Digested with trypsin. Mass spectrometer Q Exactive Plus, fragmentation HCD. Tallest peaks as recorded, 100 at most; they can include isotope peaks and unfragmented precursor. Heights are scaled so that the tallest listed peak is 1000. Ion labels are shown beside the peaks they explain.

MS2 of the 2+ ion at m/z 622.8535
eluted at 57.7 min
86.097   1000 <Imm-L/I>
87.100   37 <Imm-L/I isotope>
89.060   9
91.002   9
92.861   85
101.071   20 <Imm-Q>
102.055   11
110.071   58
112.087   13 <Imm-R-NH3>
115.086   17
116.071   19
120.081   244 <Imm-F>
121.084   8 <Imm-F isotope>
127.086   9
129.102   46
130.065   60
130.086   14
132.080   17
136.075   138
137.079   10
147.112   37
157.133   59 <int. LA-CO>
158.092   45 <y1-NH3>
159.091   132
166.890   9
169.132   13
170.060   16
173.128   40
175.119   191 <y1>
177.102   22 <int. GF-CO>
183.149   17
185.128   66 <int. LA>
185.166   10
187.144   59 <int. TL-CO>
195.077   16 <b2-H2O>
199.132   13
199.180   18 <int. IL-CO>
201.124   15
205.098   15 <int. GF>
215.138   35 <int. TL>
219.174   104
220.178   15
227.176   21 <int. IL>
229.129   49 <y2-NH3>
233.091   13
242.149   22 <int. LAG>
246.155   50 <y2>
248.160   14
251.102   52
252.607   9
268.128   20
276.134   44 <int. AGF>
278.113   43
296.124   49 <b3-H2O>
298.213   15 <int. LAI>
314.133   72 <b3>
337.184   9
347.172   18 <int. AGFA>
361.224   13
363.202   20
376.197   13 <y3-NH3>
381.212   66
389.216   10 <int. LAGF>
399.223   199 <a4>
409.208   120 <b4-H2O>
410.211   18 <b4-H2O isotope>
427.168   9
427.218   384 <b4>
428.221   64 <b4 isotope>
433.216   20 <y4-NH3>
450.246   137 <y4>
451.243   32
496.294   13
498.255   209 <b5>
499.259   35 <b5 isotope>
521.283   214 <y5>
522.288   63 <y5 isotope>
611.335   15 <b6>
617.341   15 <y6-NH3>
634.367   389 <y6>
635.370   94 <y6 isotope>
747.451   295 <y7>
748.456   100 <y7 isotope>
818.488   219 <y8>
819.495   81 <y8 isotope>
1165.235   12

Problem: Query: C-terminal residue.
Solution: R, arginine.

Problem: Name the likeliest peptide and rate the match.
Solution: [-17.0265]-QTTLAILAGFAR [99%]

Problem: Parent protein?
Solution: Cobaltochelatase subunit CobS (cobS_1, A0A9W6GQT1, Methylocystis echinoides), residues 55 to 66; the same sequence is also encoded elsewhere (other genes: 1).

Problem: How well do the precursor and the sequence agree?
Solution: Compared with the calculated m/z (622.8535), the error amounts to 0.0 ppm.